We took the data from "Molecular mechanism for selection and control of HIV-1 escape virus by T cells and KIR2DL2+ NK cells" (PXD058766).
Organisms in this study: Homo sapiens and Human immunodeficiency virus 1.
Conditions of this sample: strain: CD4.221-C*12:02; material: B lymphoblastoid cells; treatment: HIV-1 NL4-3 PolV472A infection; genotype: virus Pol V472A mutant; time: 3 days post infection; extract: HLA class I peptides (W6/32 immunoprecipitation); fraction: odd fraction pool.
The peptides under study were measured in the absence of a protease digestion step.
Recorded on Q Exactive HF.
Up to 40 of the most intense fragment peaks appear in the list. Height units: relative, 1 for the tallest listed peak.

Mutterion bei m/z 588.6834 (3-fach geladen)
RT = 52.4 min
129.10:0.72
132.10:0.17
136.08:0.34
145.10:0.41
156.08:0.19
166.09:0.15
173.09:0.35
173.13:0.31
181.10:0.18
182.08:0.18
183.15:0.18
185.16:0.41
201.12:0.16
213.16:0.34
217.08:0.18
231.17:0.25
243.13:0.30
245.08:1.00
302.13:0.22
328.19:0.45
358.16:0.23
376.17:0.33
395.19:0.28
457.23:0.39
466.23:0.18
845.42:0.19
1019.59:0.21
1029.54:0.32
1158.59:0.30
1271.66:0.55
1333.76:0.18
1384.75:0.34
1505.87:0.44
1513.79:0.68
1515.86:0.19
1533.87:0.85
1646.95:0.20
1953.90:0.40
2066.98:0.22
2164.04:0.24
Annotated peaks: 231.17 y2 | 1019.59 b8 | 1333.76 b11 | 1533.87 b13 | 1646.95 b14 | 213.16 y2-18 | 1515.86 b13-18 | 1505.87 a13 | 136.08 Y immonium
Peptide call: KIEKIYIMKADTVIV (90%)
Elemental formula: C82H142N18O22S
Calculated monoisotopic mass: 1763.0267 Da
Mass error: +1.0 ppm
From protein: Tumor necrosis factor receptor superfamily member 8 (TNFRSF8, P28908)
Protein positions: 513-527
Taxon: Homo sapiens
Order not shown by the fragments: K1-M8, K9-D11, T12-V13